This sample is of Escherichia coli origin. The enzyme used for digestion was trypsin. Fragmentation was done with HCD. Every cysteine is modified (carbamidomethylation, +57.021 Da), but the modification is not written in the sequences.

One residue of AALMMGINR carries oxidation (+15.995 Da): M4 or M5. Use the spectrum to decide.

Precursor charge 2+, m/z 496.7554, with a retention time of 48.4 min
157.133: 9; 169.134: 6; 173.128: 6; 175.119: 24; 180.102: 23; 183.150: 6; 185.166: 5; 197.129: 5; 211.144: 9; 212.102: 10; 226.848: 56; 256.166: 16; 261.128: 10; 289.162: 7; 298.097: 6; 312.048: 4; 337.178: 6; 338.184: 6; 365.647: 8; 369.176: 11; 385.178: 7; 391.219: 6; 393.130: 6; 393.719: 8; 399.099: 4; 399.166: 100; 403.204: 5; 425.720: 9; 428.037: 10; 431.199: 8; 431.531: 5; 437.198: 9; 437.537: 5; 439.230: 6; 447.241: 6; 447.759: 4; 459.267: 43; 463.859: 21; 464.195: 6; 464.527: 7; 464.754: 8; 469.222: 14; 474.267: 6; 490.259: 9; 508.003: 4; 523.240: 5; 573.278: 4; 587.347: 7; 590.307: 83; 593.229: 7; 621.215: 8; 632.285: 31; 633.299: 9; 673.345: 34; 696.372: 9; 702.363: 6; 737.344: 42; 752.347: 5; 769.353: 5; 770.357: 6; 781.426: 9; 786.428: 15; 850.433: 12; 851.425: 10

Ion(s) b(4) at 403.204 and y(5) at 590.307: match for M4, no match for M5. The modification resides on M4; written in full, AALM(+15.99)MGINR.

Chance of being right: 0.99
Assigned peaks: 175.119 = y(1), 289.162 = y(2), 459.267 = y(4), 590.307 = y(5), 737.344 = y(6), 369.176 = y(6)++, 850.433 = y(7), 425.720 = y(7)++, 256.166 = b(3), 403.204 = b(4), 573.278 = y(5)-NH3, 673.345 = y(6)-CH4SO, 337.178 = y(6)-CH4SO++, 786.428 = y(7)-CH4SO, 393.719 = y(7)-CH4SO++, 464.754 = precursor-CH4SO++